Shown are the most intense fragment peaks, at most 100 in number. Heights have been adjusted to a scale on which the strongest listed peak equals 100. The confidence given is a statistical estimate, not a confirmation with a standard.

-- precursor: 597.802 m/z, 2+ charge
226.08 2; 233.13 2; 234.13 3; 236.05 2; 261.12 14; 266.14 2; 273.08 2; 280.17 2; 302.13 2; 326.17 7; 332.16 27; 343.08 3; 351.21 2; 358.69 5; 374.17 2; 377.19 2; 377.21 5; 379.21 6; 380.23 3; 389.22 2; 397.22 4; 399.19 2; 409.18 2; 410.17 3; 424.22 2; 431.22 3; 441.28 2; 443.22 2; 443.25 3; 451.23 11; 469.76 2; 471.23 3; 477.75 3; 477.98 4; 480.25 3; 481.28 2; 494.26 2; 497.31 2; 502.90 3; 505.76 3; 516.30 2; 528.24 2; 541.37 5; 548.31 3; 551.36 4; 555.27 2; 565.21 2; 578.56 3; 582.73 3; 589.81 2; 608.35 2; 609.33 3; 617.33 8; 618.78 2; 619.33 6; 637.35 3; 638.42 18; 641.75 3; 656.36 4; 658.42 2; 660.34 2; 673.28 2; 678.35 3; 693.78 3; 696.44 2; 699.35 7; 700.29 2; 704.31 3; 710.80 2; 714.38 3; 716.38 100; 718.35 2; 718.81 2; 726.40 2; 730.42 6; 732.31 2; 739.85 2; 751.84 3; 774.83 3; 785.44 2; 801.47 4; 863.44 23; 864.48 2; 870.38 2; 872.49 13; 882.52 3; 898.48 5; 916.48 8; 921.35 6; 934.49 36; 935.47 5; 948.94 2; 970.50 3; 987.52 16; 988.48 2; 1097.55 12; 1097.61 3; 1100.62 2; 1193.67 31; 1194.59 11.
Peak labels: 619.33 -> y5 | 716.38 -> y6 | 358.69 -> y6^2 | 863.44 -> y7 | 934.49 -> y8 | 1097.55 -> y9 | 261.12 -> b2 | 332.16 -> b3 | 699.35 -> y6-NH3 | 916.48 -> y8-H2O | 233.13 -> a2 | 1194.59 -> precursor | 374.17 -> internal FPE
Best match: PYAFPELMAR
Estimated probability: 99%
Alternatives: none close
PTMs: none; Molecular formula: C56H83N13O14S; Matched intensity: 44%; Source protein: Two-component response regulator (CCNA_02845, A0A0H3CD88); Organism: Caulobacter vibrioides; Measured neutral mass: 1193.589 Da; Residues the ladder does not order: E6-R10

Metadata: The specimen is from Caulobacter vibrioides NA1000. The sample: strain: NA1000; material: whole cells. Digested with trypsin. Acquisition was done on timsTOF Pro.